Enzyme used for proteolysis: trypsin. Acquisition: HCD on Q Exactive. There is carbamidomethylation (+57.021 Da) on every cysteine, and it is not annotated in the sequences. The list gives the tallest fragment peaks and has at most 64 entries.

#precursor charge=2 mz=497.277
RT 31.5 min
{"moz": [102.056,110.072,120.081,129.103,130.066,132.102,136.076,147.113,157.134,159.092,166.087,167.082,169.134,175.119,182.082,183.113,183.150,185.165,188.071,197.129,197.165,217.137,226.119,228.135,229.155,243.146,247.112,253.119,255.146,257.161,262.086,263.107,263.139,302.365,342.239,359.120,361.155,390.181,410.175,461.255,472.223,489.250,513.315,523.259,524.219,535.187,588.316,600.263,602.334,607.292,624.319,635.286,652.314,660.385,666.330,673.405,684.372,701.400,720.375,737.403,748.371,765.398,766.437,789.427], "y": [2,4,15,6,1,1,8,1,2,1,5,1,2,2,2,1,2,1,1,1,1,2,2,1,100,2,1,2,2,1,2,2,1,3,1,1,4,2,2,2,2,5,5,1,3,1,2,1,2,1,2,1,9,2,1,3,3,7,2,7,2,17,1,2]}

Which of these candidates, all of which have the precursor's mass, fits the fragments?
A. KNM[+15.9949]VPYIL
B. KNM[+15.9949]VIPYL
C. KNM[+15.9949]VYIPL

Candidate C, KNM[+15.9949]VYIPL. Number of matched b and y ions: 4 for A, 5 for B and 8 for C.

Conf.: high, 99%
Assignments: 229.155 (y2), 765.398 (b6), 652.314 (b5), 136.076 (imm Y), 737.403 (a6), 701.400 (b6-CH4SO), 489.250 (b4), 361.155 (NM[+15.9949]V internal), 524.219 (NM[+15.9949]VY internal), 748.371 (b6-NH3), 262.086 (NM[+15.9949] internal), 624.319 (a5), 410.175 (M[+15.9949]VY internal), 226.119 (b2-NH3), 588.316 (b5-CH4SO), 461.255 (a4), 390.181 (b3), 243.146 (b2), 472.223 (b4-NH3), 635.286 (b5-NH3), 342.239 (y3), 132.102 (y1), 263.139 (VY internal), 247.112 (M[+15.9949]V internal), 523.259 (M[+15.9949]VYI internal)